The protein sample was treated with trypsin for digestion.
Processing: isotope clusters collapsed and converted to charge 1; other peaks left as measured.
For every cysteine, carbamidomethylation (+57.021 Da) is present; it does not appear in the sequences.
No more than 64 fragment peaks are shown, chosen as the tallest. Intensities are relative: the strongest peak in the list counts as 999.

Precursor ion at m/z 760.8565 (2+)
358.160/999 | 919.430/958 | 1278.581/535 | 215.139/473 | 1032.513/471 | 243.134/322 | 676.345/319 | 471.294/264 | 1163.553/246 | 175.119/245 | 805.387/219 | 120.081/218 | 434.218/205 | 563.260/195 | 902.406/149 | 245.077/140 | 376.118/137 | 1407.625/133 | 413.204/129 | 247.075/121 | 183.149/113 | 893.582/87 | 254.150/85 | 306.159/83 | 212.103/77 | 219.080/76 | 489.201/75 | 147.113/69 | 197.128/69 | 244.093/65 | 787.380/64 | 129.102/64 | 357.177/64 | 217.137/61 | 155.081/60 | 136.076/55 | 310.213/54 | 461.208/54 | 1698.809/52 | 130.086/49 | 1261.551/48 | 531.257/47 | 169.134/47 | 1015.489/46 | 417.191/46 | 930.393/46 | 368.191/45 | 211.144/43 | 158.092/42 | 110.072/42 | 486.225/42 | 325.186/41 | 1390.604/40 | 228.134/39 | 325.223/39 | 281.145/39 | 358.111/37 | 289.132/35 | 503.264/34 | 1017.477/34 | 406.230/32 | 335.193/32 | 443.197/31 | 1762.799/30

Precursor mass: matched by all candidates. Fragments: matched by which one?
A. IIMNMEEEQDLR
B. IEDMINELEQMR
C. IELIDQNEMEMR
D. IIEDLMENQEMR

B
b and y ions matched in the spectrum: 2 for A, 14 for B, 5 for C and 4 for D.

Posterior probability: 99%
Ion assignments:
y1-NH3 158.092
y1 175.119
a2 215.139
int DM-CO 219.080
int IN 228.134
b2 243.134
int NE 244.093
int ED 245.077
int DM 247.075
y2-NH3 289.132
y2 306.159
int INE 357.177
b3 358.160
int EDM 376.118
y3-NH3 417.191
y3 434.218
a4 461.208
b4 489.201
y4 563.260
y5 676.345
y6-H2O 787.380
y6 805.387
y7-NH3 902.406
y7 919.430
y8-NH3 1015.489
y8 1032.513
y9 1163.553
y10-NH3 1261.551
y10 1278.581
y11-NH3 1390.604
y11 1407.625